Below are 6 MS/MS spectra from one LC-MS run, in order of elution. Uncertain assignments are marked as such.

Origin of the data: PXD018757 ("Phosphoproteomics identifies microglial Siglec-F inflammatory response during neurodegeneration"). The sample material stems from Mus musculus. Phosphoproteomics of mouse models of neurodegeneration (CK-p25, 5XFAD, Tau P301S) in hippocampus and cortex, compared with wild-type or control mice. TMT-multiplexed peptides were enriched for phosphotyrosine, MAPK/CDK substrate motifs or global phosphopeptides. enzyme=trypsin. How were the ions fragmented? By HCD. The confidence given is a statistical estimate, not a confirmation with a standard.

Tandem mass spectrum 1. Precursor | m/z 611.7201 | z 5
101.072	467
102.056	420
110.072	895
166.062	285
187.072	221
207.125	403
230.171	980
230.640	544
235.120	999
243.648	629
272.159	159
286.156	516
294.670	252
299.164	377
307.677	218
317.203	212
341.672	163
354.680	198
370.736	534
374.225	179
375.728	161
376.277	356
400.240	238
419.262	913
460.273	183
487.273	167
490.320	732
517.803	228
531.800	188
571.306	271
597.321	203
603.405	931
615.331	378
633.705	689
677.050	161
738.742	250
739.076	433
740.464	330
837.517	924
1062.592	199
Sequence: [TMT6plex]-STS[Phospho]QQGEEPQK[TMT6plex]SASPHPHLNK[TMT6plex]
Conf.: 45%
Alternatives: [TMT6plex]-ST[Phospho]SQQGEEPQK[TMT6plex]SASPHPHLNK[TMT6plex], probability 40%; [TMT6plex]-STSQQGEEPQK[TMT6plex]SAS[Phospho]PHPHLNK[TMT6plex], probability 10%
Same sequence; the site is what is uncertain.
Neutral mass: 3053.564 Da
Annotated peaks (first sequence):
101.072	467	immonium Q
102.056	420	immonium E
110.072	895	immonium H
166.062	285	unknown
187.072	221	internal-GE
207.125	403	internal-PH-CO
230.171	980	whole tag
230.640	544	unknown
235.120	999	internal-PH
243.648	629	unknown
272.159	159	unknown
286.156	516	unknown
294.670	252	unknown
299.164	377	unknown
307.677	218	unknown
317.203	212	b1
341.672	163	unknown
354.680	198	unknown
370.736	534	y4 2+
374.225	179	unknown
375.728	161	unknown
376.277	356	y1
400.240	238	b2-H2O
419.262	913	y5 2+
460.273	183	unknown
487.273	167	b3-H3PO4
490.320	732	y2
517.803	228	unknown
531.800	188	unknown
571.306	271	unknown
597.321	203	unknown
603.405	931	y3
615.331	378	b4-H3PO4
633.705	689	y13 3+
677.050	161	unknown
738.742	250	y16 3+
739.076	433	y16 3+ isotope
740.464	330	y4
837.517	924	y5
1062.592	199	unknown

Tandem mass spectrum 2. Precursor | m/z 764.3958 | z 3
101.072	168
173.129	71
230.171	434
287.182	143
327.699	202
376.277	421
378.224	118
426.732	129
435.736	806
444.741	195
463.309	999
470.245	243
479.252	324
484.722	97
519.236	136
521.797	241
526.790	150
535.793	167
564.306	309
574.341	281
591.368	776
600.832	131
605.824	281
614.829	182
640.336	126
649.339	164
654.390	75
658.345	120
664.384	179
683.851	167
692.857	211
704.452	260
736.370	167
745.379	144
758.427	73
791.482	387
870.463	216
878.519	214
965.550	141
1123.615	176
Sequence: [TMT6plex]-RAQS[Phospho]TDSLGTSSSLQSK[TMT6plex]
Conf.: 95%
Neutral mass: 2290.166 Da
Stretches of unproven order: R1-D6, S7-L8, G9-T10
Annotated peaks:
101.072	168	immonium Q
173.129	71	unknown
230.171	434	whole tag
287.182	143	y3-H2O 2+
327.699	202	b4-H3PO4 2+
376.277	421	y1
378.224	118	b5-H3PO4 2+
426.732	129	unknown
435.736	806	b6-H3PO4 2+
444.741	195	unknown
463.309	999	y2
470.245	243	unknown
479.252	324	b7-H3PO4 2+
484.722	97	b6 2+
519.236	136	b7-H2O 2+
521.797	241	unknown
526.790	150	unknown
535.793	167	b8-H3PO4 2+
564.306	309	b9-H3PO4 2+
574.341	281	y3-NH3
591.368	776	y3
600.832	131	unknown
605.824	281	unknown
614.829	182	b10-H3PO4 2+
640.336	126	unknown
649.339	164	unknown
654.390	75	b4-H3PO4
658.345	120	b11-H3PO4 2+
664.384	179	unknown
683.851	167	unknown
692.857	211	unknown
704.452	260	y4
736.370	167	unknown
745.379	144	b13-H3PO4 2+
758.427	73	unknown
791.482	387	y5
870.463	216	b6-H3PO4
878.519	214	y6
965.550	141	y7
1123.615	176	y9

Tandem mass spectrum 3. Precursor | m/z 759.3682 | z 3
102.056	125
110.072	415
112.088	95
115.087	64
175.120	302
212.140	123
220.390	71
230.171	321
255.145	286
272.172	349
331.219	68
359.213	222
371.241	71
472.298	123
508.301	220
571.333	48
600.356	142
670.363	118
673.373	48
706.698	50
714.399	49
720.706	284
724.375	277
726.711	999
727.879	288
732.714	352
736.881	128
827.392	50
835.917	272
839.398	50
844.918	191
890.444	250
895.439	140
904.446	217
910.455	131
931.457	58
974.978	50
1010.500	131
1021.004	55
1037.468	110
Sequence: [TMT6plex]-EIQNGTLRES[Phospho]DSEHVPR
Conf.: 95%
Neutral mass: 2275.083 Da
Stretches of unproven order: G5-R8, E9-S10, S12-E13
Annotated peaks:
102.056	125	immonium E
110.072	415	immonium H
112.088	95	immonium R-NH3
115.087	64	unknown
175.120	302	y1
212.140	123	unknown
220.390	71	unknown
230.171	321	whole tag
255.145	286	y2-NH3
272.172	349	y2
331.219	68	a1
359.213	222	b1
371.241	71	y3
472.298	123	b2
508.301	220	y4
571.333	48	b8 2+
600.356	142	b3
670.363	118	b10-H3PO4 2+
673.373	48	unknown
706.698	50	unknown
714.399	49	b4
720.706	284	unknown
724.375	277	y6
726.711	999	precursor-H3PO4 3+
727.879	288	b11-H3PO4 2+
732.714	352	unknown
736.881	128	unknown
827.392	50	unknown
835.917	272	b13-H3PO4 2+
839.398	50	y7
844.918	191	unknown
890.444	250	unknown
895.439	140	unknown
904.446	217	b14-H3PO4 2+
910.455	131	y16-H3PO4 2+
931.457	58	unknown
974.978	50	unknown
1010.500	131	unknown
1021.004	55	unknown
1037.468	110	y9-H3PO4

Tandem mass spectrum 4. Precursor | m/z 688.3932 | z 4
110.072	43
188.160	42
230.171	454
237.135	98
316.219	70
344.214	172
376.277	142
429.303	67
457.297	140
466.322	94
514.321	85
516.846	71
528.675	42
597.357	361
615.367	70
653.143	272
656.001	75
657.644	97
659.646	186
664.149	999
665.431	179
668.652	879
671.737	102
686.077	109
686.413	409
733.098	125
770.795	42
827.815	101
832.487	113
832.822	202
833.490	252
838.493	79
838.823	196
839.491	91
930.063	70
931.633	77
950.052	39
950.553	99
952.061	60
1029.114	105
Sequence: [TMT6plex]-NLGTPTSST[Phospho]PRPSITPTK[TMT6plex]K[TMT6plex]
Conf.: 30%
Alternatives: [TMT6plex]-NLGTPTS[Phospho]STPRPSITPTK[TMT6plex]K[TMT6plex], probability 20%; [TMT6plex]-NLGTPTSS[Phospho]TPRPSITPTK[TMT6plex]K[TMT6plex], probability 15%; [TMT6plex]-NLGT[Phospho]PTSSTPRPSITPTK[TMT6plex]K[TMT6plex], probability 10%
Same sequence; the site is what is uncertain.
Neutral mass: 2749.544 Da
Annotated peaks (first sequence):
110.072	43	unknown
188.160	42	unknown
230.171	454	whole tag
237.135	98	unknown
316.219	70	a1
344.214	172	b1
376.277	142	y1
429.303	67	a2
457.297	140	b2
466.322	94	y4 2+
514.321	85	b3
516.846	71	y5 2+
528.675	42	unknown
597.357	361	b4-H2O
615.367	70	b4
653.143	272	unknown
656.001	75	unknown
657.644	97	unknown
659.646	186	unknown
664.149	999	unknown
665.431	179	y8 2+
668.652	879	unknown
671.737	102	unknown
686.077	109	unknown
686.413	409	unknown
733.098	125	unknown
770.795	42	unknown
827.815	101	unknown
832.487	113	unknown
832.822	202	unknown
833.490	252	unknown
838.493	79	unknown
838.823	196	unknown
839.491	91	unknown
930.063	70	unknown
931.633	77	y4
950.052	39	unknown
950.553	99	unknown
952.061	60	unknown
1029.114	105	unknown

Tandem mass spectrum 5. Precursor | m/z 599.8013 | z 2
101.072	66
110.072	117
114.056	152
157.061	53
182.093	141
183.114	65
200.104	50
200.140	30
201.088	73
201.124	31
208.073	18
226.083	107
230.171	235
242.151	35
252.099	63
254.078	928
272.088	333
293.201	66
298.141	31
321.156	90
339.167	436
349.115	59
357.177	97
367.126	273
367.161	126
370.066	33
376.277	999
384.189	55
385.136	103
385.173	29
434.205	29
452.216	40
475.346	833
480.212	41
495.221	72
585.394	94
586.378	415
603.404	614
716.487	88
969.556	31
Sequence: [Acetyl]-ASS[Phospho]DIQVK[TMT6plex]
Conf.: 95%
Neutral mass: 1197.588 Da
Stretches of unproven order: S3-D4
Annotated peaks:
101.072	66	immonium Q
110.072	117	unknown
114.056	152	b1
157.061	53	unknown
182.093	141	unknown
183.114	65	unknown
200.104	50	unknown
200.140	30	unknown
201.088	73	b2
201.124	31	unknown
208.073	18	unknown
226.083	107	unknown
230.171	235	whole tag
242.151	35	internal-IQ
252.099	63	unknown
254.078	928	unknown
272.088	333	unknown
293.201	66	unknown
298.141	31	unknown
321.156	90	unknown
339.167	436	unknown
349.115	59	unknown
357.177	97	internal-DIQ
367.126	273	unknown
367.161	126	unknown
370.066	33	internal-SS[Phospho]D
376.277	999	y1
384.189	55	unknown
385.136	103	b4-H3PO4
385.173	29	unknown
434.205	29	unknown
452.216	40	unknown
475.346	833	y2
480.212	41	unknown
495.221	72	unknown
585.394	94	y3-H2O
586.378	415	y3-NH3
603.404	614	y3
716.487	88	y4
969.556	31	unknown

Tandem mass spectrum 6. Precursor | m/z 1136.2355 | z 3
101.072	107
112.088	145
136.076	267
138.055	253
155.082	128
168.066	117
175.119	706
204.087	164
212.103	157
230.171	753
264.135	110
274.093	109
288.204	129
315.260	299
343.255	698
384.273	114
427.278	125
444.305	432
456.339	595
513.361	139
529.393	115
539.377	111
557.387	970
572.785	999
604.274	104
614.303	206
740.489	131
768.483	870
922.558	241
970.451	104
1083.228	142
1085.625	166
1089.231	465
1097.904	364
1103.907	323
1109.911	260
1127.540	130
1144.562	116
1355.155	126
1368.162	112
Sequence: [TMT6plex]-LLTPNPGYGTQVGTSPAPTT[Phospho]PTEEEDLRR
Conf.: 80%
Neutral mass: 3405.685 Da
Annotated peaks:
101.072	107	immonium Q
112.088	145	immonium R-NH3
136.076	267	immonium Y
138.055	253	unknown
155.082	128	internal-PG
168.066	117	unknown
175.119	706	y1
204.087	164	unknown
212.103	157	internal-PN
230.171	753	whole tag
264.135	110	unknown
274.093	109	unknown
288.204	129	unknown
315.260	299	a1
343.255	698	b1
384.273	114	unknown
427.278	125	y3-NH3
444.305	432	y3
456.339	595	b2
513.361	139	unknown
529.393	115	a3
539.377	111	b3-H2O
557.387	970	b3
572.785	999	y9 2+
604.274	104	internal-PGYGTQ
614.303	206	y10-H3PO4 2+
740.489	131	a5
768.483	870	b5
922.558	241	b7
970.451	104	unknown
1083.228	142	unknown
1085.625	166	b8
1089.231	465	unknown
1097.904	364	unknown
1103.907	323	unknown
1109.911	260	unknown
1127.540	130	y9-NH3
1144.562	116	y9
1355.155	126	unknown
1368.162	112	unknown